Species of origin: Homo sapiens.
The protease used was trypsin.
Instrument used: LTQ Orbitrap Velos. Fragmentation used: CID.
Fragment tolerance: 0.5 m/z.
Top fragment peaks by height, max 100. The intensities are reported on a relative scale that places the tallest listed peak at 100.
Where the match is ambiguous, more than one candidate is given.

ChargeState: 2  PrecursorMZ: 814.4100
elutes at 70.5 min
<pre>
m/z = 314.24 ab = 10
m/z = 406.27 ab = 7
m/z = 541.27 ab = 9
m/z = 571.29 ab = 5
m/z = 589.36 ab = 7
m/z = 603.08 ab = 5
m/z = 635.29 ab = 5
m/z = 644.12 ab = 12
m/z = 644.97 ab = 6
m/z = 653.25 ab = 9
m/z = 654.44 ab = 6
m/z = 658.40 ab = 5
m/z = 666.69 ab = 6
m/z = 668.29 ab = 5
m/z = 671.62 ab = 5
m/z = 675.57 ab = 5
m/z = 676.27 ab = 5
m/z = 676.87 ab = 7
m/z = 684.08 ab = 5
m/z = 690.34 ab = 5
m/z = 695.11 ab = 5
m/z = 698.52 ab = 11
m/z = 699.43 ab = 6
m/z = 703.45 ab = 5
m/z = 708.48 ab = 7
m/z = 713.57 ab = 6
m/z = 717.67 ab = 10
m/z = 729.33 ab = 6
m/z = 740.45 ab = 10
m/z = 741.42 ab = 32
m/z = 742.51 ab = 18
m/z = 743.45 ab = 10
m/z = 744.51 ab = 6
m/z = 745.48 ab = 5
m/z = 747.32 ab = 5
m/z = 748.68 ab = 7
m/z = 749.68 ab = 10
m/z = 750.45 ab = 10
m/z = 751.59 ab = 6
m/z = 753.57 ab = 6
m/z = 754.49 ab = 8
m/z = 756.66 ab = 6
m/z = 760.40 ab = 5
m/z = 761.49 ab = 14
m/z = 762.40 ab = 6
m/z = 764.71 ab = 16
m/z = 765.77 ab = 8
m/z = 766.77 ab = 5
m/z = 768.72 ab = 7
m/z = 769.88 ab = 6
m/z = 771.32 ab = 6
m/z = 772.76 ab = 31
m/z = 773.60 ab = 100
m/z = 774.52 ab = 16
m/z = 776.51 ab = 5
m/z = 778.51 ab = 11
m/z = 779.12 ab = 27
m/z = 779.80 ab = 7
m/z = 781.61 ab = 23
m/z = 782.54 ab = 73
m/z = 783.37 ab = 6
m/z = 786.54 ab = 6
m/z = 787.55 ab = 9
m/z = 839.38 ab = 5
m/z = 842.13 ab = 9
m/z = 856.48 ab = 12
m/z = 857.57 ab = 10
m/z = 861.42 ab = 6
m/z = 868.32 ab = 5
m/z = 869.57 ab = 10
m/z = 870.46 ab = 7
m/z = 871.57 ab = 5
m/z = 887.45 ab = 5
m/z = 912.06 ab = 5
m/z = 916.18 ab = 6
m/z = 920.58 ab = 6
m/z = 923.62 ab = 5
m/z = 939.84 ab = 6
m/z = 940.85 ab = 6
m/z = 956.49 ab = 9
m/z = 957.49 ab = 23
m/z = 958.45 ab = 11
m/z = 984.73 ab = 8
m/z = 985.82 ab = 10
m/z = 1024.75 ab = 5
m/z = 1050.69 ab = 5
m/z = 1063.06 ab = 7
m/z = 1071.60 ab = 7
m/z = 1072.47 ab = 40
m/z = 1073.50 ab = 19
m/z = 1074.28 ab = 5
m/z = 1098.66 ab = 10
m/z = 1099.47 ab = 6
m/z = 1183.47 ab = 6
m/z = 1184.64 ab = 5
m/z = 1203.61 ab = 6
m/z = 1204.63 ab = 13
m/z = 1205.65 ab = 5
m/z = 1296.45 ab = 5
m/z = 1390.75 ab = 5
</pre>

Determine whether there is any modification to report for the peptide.
Yes, it has oxidation on M3, a SILAC label on K4 and a SILAC label on K13.

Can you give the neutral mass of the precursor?
1626.805 Da, obtained as 2 × (m/z − 1.00728).

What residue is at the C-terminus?
Lysine (K)

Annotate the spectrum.
314.24 y2, 541.27 y4, 653.25 b5-H2O, 741.42 y6, 742.51 y6 isotope, 839.38 y7-NH3, 856.48 y7, 887.45 b7, 957.49 y8, 958.45 y8 isotope, 1072.47 y9, 1073.50 y9 isotope, 1183.47 b10-H2O, 1184.64 b10-H2O isotope, 1204.63 y10, 1205.65 y10 isotope

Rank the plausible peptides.
EFM[Oxidation]K[Label:2H(4)]DTDSINLYK[Label:2H(4)]
Confidence: 0.99
Also possible: none found

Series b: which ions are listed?
b7.

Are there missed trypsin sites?
None.